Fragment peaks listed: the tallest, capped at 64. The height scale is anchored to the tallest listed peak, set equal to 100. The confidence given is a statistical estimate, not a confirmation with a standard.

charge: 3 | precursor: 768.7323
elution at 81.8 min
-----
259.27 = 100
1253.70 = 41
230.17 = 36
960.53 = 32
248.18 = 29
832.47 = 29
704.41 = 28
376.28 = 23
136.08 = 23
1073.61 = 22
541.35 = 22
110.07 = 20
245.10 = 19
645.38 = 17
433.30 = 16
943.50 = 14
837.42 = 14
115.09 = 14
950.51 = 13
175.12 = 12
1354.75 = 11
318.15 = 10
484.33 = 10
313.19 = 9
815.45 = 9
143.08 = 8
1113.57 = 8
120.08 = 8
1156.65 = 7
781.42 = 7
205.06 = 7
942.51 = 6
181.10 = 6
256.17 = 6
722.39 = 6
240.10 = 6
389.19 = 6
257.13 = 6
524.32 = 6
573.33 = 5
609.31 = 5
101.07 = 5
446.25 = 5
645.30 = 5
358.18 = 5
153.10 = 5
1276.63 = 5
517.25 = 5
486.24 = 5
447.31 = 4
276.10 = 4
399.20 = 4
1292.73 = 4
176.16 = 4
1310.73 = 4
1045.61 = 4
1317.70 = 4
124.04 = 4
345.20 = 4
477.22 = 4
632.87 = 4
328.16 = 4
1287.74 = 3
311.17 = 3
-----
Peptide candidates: {"(tmt)-TDYIDLYYVHFPDGK(tmt)": 0.90}
Molecular formula: C104[13C]8H160N20[15N]2O30
Error: -5.6 ppm
Intensity explained: 26%
Backbone bonds with an ion: 10 of 14
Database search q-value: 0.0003
Protein: Uncharacterized oxidoreductase YccK (yccK, P46905)
Residues: 118-132
Organism: Bacillus subtilis
Measured neutral mass: 2303.175 Da
Residues the ladder does not order: T1-D2, V9-F11, P12-D13
Annotated peaks: 376.28 -> y1, 433.30 -> y2, 645.38 -> y4, 446.25 -> b2, 609.31 -> b3, 722.39 -> b4, 837.42 -> b5, 950.51 -> b6, 1113.57 -> b7, 1276.63 -> b8, 110.07 -> imm. H, 120.08 -> imm. F, 136.08 -> imm. Y, 230.17 -> whole tag

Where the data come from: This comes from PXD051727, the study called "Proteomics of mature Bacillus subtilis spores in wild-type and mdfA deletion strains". Organism of origin: Bacillus subtilis PY79. Experimental condition: strain: PY79; material: mature spores; extract: high pH reversed-phase peptide fraction; fraction: 4. The digesting enzyme was trypsin. The peptides were measured on Orbitrap Fusion.